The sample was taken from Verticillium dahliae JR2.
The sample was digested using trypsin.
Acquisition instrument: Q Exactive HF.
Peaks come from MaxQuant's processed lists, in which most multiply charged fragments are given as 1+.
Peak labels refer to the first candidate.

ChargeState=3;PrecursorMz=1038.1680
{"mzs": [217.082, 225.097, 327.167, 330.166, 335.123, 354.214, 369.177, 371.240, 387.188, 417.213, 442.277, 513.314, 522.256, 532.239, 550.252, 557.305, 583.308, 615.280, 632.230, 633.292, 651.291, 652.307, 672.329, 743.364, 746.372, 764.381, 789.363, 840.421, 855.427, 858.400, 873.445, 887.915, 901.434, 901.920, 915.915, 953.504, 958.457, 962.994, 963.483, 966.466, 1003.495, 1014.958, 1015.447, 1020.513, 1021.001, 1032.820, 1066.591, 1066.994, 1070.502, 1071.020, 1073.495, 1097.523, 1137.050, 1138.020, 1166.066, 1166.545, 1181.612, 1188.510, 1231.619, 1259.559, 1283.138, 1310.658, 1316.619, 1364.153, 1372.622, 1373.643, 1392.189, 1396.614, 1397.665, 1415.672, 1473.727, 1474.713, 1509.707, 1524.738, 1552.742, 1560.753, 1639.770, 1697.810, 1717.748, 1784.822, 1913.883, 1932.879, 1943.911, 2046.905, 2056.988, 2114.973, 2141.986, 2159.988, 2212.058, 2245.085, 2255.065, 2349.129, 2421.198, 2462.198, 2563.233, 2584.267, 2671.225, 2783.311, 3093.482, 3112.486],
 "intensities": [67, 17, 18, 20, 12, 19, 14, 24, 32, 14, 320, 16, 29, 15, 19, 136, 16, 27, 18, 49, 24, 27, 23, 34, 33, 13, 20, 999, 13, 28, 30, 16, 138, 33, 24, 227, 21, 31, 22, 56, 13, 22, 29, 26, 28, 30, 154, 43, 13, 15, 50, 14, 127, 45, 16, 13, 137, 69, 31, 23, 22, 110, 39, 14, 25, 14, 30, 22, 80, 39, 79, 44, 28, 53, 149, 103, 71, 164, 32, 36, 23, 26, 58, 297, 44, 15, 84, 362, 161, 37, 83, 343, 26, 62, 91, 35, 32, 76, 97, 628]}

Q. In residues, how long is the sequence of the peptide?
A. 28 residues long.

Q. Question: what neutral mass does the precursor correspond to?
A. Evaluating 3 × (m/z − 1.00728) gives 3111.482 Da.

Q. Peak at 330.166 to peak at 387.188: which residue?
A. Here the gap is 57.022, a match for glycine (G) with its residue mass of 57.021.

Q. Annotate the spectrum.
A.
371.240,y3 +PVR
442.277,y4 +A
557.305,y5 +D
672.329,y6 +D
743.364,y7 +A
840.421,y8 +P
953.504,y9 +I
1066.591,y10 +I
1181.612,y11 +D
1310.658,y12 +E
1473.727,y13 +Y
1560.753,y14 +S
1697.810,y15 +H
962.994,y17^2 +KV
1020.513,y18^2 +D
2212.058,y20 +GD
2349.129,y21 +H
2462.198,y22 +L
1231.619,y22^2
2563.233,y23 +T
2783.311,y25 +GY
1392.189,y25^2
217.082,b2 +SE
330.166,b3 +L
387.188,b4 +G
550.252,b5 +Y
651.291,b6 +T
764.381,b7 +L
901.434,b8 +H
958.457,b9 +G
1073.495,b10 +D
1188.510,b11 +D
1316.619,b12 +K
1415.672,b13 +V
1552.742,b14 +H
1639.770,b15 +S
901.920,b16^2 +Y
2046.905,b18 +ED
2159.988,b19 +I
1137.050,b20^2 +I
2671.225,b24
354.214,y3-NH3
1097.523,y20-H2O^2
1166.066,y21-H2O^2
1166.545,y21-NH3^2
369.177,b4-H2O
532.239,b5-H2O
633.292,b6-H2O
746.372,b7-H2O
1397.665,b13-H2O
1784.822,b16-H2O
1913.883,b17-H2O
1014.958,b18-H2O^2
1015.447,b18-NH3^2
2141.986,b19-H2O
2255.065,b20-H2O
522.256,a5
873.445,a8
1524.738,a14
3112.486,p
225.097,internal HS

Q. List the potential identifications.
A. SELGYTLHGDDKVHSYEDIIPADDAPVR (99%)

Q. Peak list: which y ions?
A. y3, y4, y5, y6, y7, y8, y9, y10, y11, y12, y13, y14, y15, y17, y18, y20, y21, y22, y23 and y25.